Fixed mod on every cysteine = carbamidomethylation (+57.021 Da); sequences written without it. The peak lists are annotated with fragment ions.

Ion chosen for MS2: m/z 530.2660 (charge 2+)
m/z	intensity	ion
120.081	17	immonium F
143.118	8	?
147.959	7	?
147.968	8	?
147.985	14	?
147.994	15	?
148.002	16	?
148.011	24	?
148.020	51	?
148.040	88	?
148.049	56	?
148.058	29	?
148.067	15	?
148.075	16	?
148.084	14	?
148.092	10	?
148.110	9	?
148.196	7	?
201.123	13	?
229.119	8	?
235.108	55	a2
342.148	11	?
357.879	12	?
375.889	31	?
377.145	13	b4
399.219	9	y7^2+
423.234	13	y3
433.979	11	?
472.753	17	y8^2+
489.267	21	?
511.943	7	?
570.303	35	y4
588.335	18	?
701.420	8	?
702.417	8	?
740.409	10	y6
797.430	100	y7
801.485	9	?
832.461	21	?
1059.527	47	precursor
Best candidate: DFGGIFHTR(+10)
Assignment confidence: 0.99
Formula: C42[13C]6H68N10[15N]4O13; Theoretical neutral mass: 1058.5173 Da; Precursor error: +0.1 ppm; Backbone bonds with an ion: 6 of 8; Protein: Protease-associated domain-containing protein 1 (PRADC1, Q9BSG0); Taxon: Homo sapiens; Precursor neutral mass: 1058.517 Da

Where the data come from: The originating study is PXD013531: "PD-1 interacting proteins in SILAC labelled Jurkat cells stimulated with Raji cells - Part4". Species sampled: Homo sapiens. Jurkat-PD-1-OST cells mixed with SILAC heavy (Lys8/Arg10) Raji cells plus SEE, lysed in n-dodecyl-β-maltoside, Strep-Tactin affinity purification, trypsin digestion; Orbitrap Fusion Lumos HCD data-dependent acquisition. Sample conditions: strain: Jurkat T cells with heavy-labelled Raji B cells; material: PD-1-OST affinity-purified complexes from cell lysate; extract: Strep-Tactin affinity purification. Digest: trypsin. Instrument of acquisition: Orbitrap Fusion Lumos. Where isotope peaks gave a fragment's charge, it was converted to its singly charged m/z.